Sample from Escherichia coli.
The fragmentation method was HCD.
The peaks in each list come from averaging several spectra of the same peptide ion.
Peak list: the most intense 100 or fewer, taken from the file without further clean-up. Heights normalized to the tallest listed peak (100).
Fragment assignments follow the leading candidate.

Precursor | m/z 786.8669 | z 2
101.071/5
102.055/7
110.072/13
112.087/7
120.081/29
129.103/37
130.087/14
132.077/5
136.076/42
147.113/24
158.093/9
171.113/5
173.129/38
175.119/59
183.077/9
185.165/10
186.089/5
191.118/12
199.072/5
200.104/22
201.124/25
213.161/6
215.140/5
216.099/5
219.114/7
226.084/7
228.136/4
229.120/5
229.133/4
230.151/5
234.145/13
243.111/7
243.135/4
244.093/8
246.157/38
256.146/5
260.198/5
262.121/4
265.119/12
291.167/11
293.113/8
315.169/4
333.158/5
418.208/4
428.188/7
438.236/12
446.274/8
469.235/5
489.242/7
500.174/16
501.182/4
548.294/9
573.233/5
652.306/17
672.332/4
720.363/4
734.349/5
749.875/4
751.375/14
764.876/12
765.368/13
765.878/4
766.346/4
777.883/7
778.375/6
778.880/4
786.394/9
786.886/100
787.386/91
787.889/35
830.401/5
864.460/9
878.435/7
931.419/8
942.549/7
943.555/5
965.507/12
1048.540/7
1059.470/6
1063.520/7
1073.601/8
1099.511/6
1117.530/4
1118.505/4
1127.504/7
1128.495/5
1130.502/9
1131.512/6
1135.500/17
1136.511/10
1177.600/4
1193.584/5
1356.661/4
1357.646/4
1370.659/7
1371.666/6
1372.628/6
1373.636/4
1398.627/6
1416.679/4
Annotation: immonium Q (101.07) | immonium F (120.08) | y1-H2O (129.10) | y1-NH3 (130.09) | y1 (147.11) | a2 (173.13) | b2 (201.12) | y2 (234.15) | y3 (291.17) | b3 (315.17) | NQAN internal (428.19) | y4 (438.24) | y14-H2O++ (734.35) | y8 (830.40) | y10 (1059.47) | y11 (1130.50) | y11 13C (1131.51) | b11 (1135.50) | b11 13C (1136.51) | y13 (1372.63) | y13 13C (1373.64)
Sequences that fit: {"SLNQANDIAADFGSK plus a sodium ion in place of a proton (+21.982 Da), site not determined": "firm"}